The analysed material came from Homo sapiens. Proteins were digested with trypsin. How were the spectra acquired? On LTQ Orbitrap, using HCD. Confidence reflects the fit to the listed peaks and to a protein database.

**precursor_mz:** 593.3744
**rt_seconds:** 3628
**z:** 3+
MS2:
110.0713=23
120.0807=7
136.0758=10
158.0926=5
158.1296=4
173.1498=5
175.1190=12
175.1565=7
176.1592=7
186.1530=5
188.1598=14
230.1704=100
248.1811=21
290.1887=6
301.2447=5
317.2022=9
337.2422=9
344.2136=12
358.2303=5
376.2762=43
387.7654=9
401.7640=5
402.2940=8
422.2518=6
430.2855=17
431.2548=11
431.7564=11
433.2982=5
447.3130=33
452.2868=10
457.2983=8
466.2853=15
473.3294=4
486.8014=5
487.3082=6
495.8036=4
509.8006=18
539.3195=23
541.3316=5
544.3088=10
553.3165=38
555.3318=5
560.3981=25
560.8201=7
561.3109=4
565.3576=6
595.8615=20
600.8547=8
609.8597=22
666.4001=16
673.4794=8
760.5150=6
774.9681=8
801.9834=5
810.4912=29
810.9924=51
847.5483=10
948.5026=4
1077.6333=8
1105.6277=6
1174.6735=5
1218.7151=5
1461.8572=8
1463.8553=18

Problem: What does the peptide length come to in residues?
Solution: The peptide has 10 residues.

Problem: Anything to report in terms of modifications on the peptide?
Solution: Modified: yes (a TMT 6/10/11-plex tag on the N-terminus, a TMT 6/10/11-plex tag on K2 and a TMT 6/10/11-plex tag on K10).

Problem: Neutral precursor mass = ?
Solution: 1777.101 Da, where the mass equals 3 times (m/z − 1.00728).

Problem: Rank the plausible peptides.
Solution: [+229.1629]-NK[+229.1629]TESSLLAK[+229.1629]
Match probability: 0.99

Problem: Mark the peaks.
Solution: 376.28 y1; 447.31 y2; 560.40 y3; 673.48 y4; 337.24 y4++; 760.52 y5; 847.55 y6; 1077.63 y8; 539.32 y8++; 344.21 b1; 401.76 b3++; 466.29 b4++; 509.80 b5++; 1105.63 b6; 553.32 b6++; 1218.72 b7; 609.86 b7++; 666.40 b8++; 430.29 y2-NH3; 544.31 b6-H2O++; 600.85 b7-H2O++; 230.17 tag ion

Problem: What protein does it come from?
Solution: Dual specificity protein kinase TTK (TTK, P33981), residues 358 to 367.